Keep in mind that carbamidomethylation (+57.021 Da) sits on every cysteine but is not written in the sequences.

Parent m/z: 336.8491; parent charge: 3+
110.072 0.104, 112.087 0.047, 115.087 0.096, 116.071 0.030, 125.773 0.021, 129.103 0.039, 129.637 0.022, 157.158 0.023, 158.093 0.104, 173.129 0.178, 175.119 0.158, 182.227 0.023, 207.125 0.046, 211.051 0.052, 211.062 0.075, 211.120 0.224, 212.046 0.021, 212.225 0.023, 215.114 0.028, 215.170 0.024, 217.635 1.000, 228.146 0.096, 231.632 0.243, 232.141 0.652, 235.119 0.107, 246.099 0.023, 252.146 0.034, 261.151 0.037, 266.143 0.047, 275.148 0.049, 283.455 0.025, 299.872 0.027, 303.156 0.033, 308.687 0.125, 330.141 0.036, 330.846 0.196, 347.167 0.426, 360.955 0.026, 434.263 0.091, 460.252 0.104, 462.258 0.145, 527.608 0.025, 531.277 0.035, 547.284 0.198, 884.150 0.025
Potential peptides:
  ARPHSIDGR	0.99
Molecular formula: C41H69N17O13 | Backbone bonds with an ion: 6 of 8 | Observed mass: 1007.525 Da | Specificity: one end was not made by the enzyme
What each peak is: 110.072 immonium H, 112.087 immonium R-NH3, 158.093 y1-NH3, 175.119 y1, 207.125 int PH-CO, 211.120 b2-NH3, 215.114 y2-NH3, 228.146 b2, 231.632 b4²⁺, 232.141 y2, 235.119 int PH, 266.143 b5-H2O²⁺, 275.148 b5²⁺, 330.141 y3-NH3, 330.846 prec-H2O³⁺, 347.167 y3, 434.263 a4, 460.252 y4, 462.258 b4, 531.277 b5-H2O, 547.284 y5

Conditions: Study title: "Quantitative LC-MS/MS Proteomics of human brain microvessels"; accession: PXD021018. Sample origin: Homo sapiens. Recorded for this sample: material: brain microvessels; extract: tryptic peptides (FASP). Protein digestion was performed with trypsin. Fragmentation by HCD; spectra measured on Q Exactive HF.